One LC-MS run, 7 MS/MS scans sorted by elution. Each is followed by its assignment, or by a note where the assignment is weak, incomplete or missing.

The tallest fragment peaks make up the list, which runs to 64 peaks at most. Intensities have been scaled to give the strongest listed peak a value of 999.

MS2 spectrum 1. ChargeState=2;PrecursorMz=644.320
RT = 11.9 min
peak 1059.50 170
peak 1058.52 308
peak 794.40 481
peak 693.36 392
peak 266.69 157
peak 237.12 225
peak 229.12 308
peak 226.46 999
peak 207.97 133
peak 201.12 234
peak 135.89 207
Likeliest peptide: VETYTTTTSGAR isolated at M+1, probability 0.85
Fragment matches:
peak 1059.50 170 n/a
peak 1058.52 308 y10
peak 794.40 481 y8
peak 693.36 392 y7
peak 266.69 157 n/a
peak 237.12 225 n/a
peak 229.12 308 b2
peak 226.46 999 n/a
peak 207.97 133 n/a
peak 201.12 234 a2
peak 135.89 207 n/a

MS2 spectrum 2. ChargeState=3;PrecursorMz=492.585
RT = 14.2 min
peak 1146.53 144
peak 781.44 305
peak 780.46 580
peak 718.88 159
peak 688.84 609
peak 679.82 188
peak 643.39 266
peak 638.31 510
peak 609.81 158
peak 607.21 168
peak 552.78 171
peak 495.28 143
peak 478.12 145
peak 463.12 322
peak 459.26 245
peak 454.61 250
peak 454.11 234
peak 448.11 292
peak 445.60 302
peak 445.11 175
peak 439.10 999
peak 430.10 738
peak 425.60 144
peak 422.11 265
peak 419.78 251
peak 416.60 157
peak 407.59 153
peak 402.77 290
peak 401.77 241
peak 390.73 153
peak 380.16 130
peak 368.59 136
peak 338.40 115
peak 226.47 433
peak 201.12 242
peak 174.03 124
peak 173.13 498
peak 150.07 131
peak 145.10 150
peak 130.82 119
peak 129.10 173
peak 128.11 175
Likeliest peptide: VTGDDAHHNLLQR, probability 0.99
Fragment matches:
peak 1146.53 144 n/a
peak 781.44 305 n/a
peak 780.46 580 y6
peak 718.88 159 n/a
peak 688.84 609 y12 2+
peak 679.82 188 y12-H2O 2+
peak 643.39 266 y5
peak 638.31 510 y11 2+
peak 609.81 158 y10 2+
peak 607.21 168 n/a
peak 552.78 171 n/a
peak 495.28 143 n/a
peak 478.12 145 n/a
peak 463.12 322 n/a
peak 459.26 245 y7 2+
peak 454.61 250 n/a
peak 454.11 234 n/a
peak 448.11 292 n/a
peak 445.60 302 n/a
peak 445.11 175 n/a
peak 439.10 999 n/a
peak 430.10 738 n/a
peak 425.60 144 n/a
peak 422.11 265 n/a
peak 419.78 251 n/a
peak 416.60 157 n/a
peak 407.59 153 n/a
peak 402.77 290 n/a
peak 401.77 241 n/a
peak 390.73 153 y6 2+
peak 380.16 130 n/a
peak 368.59 136 n/a
peak 338.40 115 n/a
peak 226.47 433 n/a
peak 201.12 242 b2
peak 174.03 124 n/a
peak 173.13 498 a2
peak 150.07 131 n/a
peak 145.10 150 n/a
peak 130.82 119 n/a
peak 129.10 173 n/a
peak 128.11 175 n/a

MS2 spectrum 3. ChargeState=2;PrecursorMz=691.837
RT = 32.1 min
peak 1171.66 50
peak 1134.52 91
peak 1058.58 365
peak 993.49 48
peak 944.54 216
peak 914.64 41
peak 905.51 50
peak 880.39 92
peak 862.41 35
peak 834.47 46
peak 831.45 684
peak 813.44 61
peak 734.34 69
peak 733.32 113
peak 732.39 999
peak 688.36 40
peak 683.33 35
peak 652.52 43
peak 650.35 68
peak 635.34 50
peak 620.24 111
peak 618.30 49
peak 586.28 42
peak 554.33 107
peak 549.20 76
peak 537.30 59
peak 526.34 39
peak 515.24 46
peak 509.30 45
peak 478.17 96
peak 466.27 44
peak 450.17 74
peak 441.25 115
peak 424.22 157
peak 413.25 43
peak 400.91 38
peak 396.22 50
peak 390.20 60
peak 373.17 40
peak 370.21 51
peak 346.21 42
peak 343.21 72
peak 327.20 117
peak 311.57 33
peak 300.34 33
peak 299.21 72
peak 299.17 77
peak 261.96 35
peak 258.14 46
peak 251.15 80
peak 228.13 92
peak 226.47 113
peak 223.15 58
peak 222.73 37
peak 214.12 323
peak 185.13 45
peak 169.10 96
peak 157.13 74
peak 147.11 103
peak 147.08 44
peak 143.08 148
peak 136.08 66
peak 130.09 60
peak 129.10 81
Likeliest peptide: AN(-17.03)GDHAAIFLNEK, probability 0.70
Fragment matches:
peak 1171.66 50 n/a
peak 1134.52 91 n/a
peak 1058.58 365 n/a
peak 993.49 48 b10
peak 944.54 216 n/a
peak 914.64 41 n/a
peak 905.51 50 y8
peak 880.39 92 b9
peak 862.41 35 n/a
peak 834.47 46 y7
peak 831.45 684 n/a
peak 813.44 61 n/a
peak 734.34 69 n/a
peak 733.32 113 b8
peak 732.39 999 n/a
peak 688.36 40 n/a
peak 683.33 35 precursor-NH3 2+
peak 652.52 43 n/a
peak 650.35 68 y5
peak 635.34 50 n/a
peak 620.24 111 b7
peak 618.30 49 n/a
peak 586.28 42 n/a
peak 554.33 107 n/a
peak 549.20 76 b6
peak 537.30 59 n/a
peak 526.34 39 n/a
peak 515.24 46 n/a
peak 509.30 45 n/a
peak 478.17 96 b5
peak 466.27 44 n/a
peak 450.17 74 a5
peak 441.25 115 n/a
peak 424.22 157 n/a
peak 413.25 43 n/a
peak 400.91 38 n/a
peak 396.22 50 n/a
peak 390.20 60 y3
peak 373.17 40 y3-NH3
peak 370.21 51 n/a
peak 346.21 42 n/a
peak 343.21 72 n/a
peak 327.20 117 n/a
peak 311.57 33 n/a
peak 300.34 33 n/a
peak 299.21 72 n/a
peak 299.17 77 n/a
peak 261.96 35 n/a
peak 258.14 46 y2-H2O
peak 251.15 80 n/a
peak 228.13 92 n/a
peak 226.47 113 n/a
peak 223.15 58 n/a
peak 222.73 37 n/a
peak 214.12 323 n/a
peak 185.13 45 n/a
peak 169.10 96 n/a
peak 157.13 74 n/a
peak 147.11 103 y1
peak 147.08 44 n/a
peak 143.08 148 n/a
peak 136.08 66 n/a
peak 130.09 60 y1-NH3
peak 129.10 81 y1-H2O

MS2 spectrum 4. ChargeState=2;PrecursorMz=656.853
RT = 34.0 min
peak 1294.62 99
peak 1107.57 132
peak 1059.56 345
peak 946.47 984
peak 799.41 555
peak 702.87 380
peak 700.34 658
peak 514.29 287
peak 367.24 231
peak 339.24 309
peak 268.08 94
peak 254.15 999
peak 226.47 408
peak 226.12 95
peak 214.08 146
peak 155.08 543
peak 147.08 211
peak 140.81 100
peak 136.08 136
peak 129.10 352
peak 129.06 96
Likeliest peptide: PGVIFVGEGAPNR, probability 0.90
Fragment matches:
peak 1294.62 99 n/a
peak 1107.57 132 n/a
peak 1059.56 345 y10
peak 946.47 984 y9
peak 799.41 555 y8
peak 702.87 380 n/a
peak 700.34 658 y7
peak 514.29 287 n/a
peak 367.24 231 b4
peak 339.24 309 a4
peak 268.08 94 n/a
peak 254.15 999 b3
peak 226.47 408 n/a
peak 226.12 95 int GAP
peak 214.08 146 n/a
peak 155.08 543 b2
peak 147.08 211 n/a
peak 140.81 100 n/a
peak 136.08 136 n/a
peak 129.10 352 n/a
peak 129.06 96 int GA

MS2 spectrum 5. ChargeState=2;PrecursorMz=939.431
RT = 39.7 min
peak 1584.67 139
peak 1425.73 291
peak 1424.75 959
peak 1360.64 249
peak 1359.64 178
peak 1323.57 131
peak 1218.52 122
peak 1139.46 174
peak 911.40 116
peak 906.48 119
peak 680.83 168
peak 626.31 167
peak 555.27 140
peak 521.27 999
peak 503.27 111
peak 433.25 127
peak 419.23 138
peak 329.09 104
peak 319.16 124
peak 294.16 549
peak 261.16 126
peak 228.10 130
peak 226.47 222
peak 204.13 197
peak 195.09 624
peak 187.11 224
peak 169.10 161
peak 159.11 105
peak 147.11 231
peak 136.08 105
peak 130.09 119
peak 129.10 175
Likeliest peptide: GHVFNALGDCLDDPGYGK, probability 0.90
Fragment matches:
peak 1584.67 139 y15
peak 1425.73 291 n/a
peak 1424.75 959 n/a
peak 1360.64 249 n/a
peak 1359.64 178 n/a
peak 1323.57 131 y13
peak 1218.52 122 n/a
peak 1139.46 174 y11
peak 911.40 116 n/a
peak 906.48 119 n/a
peak 680.83 168 n/a
peak 626.31 167 b6
peak 555.27 140 b5
peak 521.27 999 y5
peak 503.27 111 n/a
peak 433.25 127 n/a
peak 419.23 138 n/a
peak 329.09 104 n/a
peak 319.16 124 n/a
peak 294.16 549 b3
peak 261.16 126 n/a
peak 228.10 130 n/a
peak 226.47 222 n/a
peak 204.13 197 y2
peak 195.09 624 b2
peak 187.11 224 y2-NH3
peak 169.10 161 n/a
peak 159.11 105 n/a
peak 147.11 231 y1
peak 136.08 105 Imm-Y
peak 130.09 119 y1-NH3
peak 129.10 175 y1-H2O

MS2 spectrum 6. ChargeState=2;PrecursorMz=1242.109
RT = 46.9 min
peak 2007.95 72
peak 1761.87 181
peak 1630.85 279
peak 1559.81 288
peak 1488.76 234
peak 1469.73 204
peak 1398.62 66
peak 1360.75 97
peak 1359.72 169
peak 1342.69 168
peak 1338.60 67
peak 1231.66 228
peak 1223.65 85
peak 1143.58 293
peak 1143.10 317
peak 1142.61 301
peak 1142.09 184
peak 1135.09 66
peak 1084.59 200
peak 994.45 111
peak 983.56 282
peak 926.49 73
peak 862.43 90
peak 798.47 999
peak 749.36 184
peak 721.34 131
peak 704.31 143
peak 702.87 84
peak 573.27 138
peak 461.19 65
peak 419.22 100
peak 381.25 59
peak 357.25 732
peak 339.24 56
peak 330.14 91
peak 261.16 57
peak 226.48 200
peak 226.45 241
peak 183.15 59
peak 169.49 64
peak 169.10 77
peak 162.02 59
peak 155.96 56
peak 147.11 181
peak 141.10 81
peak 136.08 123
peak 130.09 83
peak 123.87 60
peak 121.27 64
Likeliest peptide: FLSQNMMAAEQFTGQPGSTVPLK isolated at M+1, probability 0.99
Fragment matches:
peak 2007.95 72 n/a
peak 1761.87 181 y17
peak 1630.85 279 y16
peak 1559.81 288 y15
peak 1488.76 234 y14
peak 1469.73 204 n/a
peak 1398.62 66 b12
peak 1360.75 97 n/a
peak 1359.72 169 y13
peak 1342.69 168 y13-NH3
peak 1338.60 67 n/a
peak 1231.66 228 y12
peak 1223.65 85 n/a
peak 1143.58 293 n/a
peak 1143.10 317 n/a
peak 1142.61 301 n/a
peak 1142.09 184 n/a
peak 1135.09 66 n/a
peak 1084.59 200 y11
peak 994.45 111 b9
peak 983.56 282 y10
peak 926.49 73 n/a
peak 862.43 90 n/a
peak 798.47 999 y8
peak 749.36 184 n/a
peak 721.34 131 b6
peak 704.31 143 b6-NH3
peak 702.87 84 n/a
peak 573.27 138 b5-NH3
peak 461.19 65 n/a
peak 419.22 100 n/a
peak 381.25 59 n/a
peak 357.25 732 y3
peak 339.24 56 y3-H2O
peak 330.14 91 int SQN
peak 261.16 57 b2
peak 226.48 200 n/a
peak 226.45 241 n/a
peak 183.15 59 n/a
peak 169.49 64 n/a
peak 169.10 77 n/a
peak 162.02 59 n/a
peak 155.96 56 n/a
peak 147.11 181 y1
peak 141.10 81 n/a
peak 136.08 123 n/a
peak 130.09 83 y1-NH3
peak 123.87 60 n/a
peak 121.27 64 n/a

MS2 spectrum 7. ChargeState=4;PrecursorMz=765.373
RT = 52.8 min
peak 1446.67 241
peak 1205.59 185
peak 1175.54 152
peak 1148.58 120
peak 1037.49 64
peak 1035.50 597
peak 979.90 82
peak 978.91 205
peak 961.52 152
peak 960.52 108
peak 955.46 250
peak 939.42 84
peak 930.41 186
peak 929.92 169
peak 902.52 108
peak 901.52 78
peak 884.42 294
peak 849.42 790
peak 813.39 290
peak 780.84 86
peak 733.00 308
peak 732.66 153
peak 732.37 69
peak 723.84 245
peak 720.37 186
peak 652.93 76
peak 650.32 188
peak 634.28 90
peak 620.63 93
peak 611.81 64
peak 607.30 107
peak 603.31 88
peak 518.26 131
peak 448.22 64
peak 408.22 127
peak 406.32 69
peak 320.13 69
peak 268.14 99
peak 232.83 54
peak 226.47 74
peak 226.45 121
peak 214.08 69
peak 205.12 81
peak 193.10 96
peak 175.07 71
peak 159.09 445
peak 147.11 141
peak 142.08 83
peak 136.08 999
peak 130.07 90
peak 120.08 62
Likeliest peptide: Q(-17.03)RPGQGLEWIGMTHPNSGSTNYNQKFK, probability 0.30 / QRPGQ(-17.03)GLEWIGMTHPNSGSTNYNQKFK, probability 0.10
These differ only in where the modification sits.
Fragment matches (top candidate):
peak 1446.67 241 n/a
peak 1205.59 185 b11
peak 1175.54 152 n/a
peak 1148.58 120 b10
peak 1037.49 64 n/a
peak 1035.50 597 b9
peak 979.90 82 n/a
peak 978.91 205 n/a
peak 961.52 152 n/a
peak 960.52 108 n/a
peak 955.46 250 n/a
peak 939.42 84 n/a
peak 930.41 186 n/a
peak 929.92 169 n/a
peak 902.52 108 n/a
peak 901.52 78 n/a
peak 884.42 294 b16-H2O 2+
peak 849.42 790 b8
peak 813.39 290 n/a
peak 780.84 86 n/a
peak 733.00 308 n/a
peak 732.66 153 n/a
peak 732.37 69 n/a
peak 723.84 245 n/a
peak 720.37 186 b7
peak 652.93 76 n/a
peak 650.32 188 n/a
peak 634.28 90 n/a
peak 620.63 93 n/a
peak 611.81 64 n/a
peak 607.30 107 b6
peak 603.31 88 b11 2+
peak 518.26 131 b9 2+
peak 448.22 64 n/a
peak 408.22 127 n/a
peak 406.32 69 n/a
peak 320.13 69 n/a
peak 268.14 99 b2
peak 232.83 54 n/a
peak 226.47 74 n/a
peak 226.45 121 n/a
peak 214.08 69 n/a
peak 205.12 81 n/a
peak 193.10 96 n/a
peak 175.07 71 n/a
peak 159.09 445 Imm-W
peak 147.11 141 y1
peak 142.08 83 n/a
peak 136.08 999 Imm-Y
peak 130.07 90 n/a
peak 120.08 62 Imm-F

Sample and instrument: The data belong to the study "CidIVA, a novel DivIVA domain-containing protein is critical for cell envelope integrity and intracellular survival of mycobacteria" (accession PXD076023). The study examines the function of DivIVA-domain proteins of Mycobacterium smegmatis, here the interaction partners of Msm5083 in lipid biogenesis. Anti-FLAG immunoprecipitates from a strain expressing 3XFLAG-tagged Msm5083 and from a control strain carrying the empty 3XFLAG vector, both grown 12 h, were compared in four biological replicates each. Experimental condition: organism: Mycobacterium smegmatis; material: cell lysate immunoprecipitate; treatment: anti-FLAG pull-down; time: 12 h growth. The sample was digested using trypsin. Mass spectrometer orbitrap, fragmentation HCD.